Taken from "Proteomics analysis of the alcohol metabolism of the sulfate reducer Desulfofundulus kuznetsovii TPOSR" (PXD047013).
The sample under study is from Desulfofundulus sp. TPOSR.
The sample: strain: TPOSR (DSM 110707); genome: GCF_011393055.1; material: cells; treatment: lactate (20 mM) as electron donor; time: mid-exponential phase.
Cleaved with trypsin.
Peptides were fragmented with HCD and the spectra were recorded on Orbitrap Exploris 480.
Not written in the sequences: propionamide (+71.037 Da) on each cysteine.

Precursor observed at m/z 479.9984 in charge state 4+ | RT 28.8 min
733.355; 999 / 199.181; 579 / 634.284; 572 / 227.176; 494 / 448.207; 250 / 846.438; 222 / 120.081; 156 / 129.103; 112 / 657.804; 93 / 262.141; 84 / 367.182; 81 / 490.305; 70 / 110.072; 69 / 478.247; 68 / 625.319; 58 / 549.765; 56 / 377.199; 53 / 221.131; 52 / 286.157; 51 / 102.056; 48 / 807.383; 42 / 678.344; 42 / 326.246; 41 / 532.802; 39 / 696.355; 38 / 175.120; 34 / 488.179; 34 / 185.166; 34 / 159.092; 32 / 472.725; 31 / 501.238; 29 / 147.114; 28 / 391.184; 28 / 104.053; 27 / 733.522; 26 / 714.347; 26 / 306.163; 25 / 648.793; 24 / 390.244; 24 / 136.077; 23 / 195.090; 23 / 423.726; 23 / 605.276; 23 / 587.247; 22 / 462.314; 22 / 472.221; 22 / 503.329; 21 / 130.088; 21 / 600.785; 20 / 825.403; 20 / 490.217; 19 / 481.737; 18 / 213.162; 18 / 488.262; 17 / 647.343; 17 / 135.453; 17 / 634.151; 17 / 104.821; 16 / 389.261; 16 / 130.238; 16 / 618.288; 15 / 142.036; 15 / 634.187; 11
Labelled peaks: no assignments
Best hit: none found
Measured neutral mass: 1915.964 Da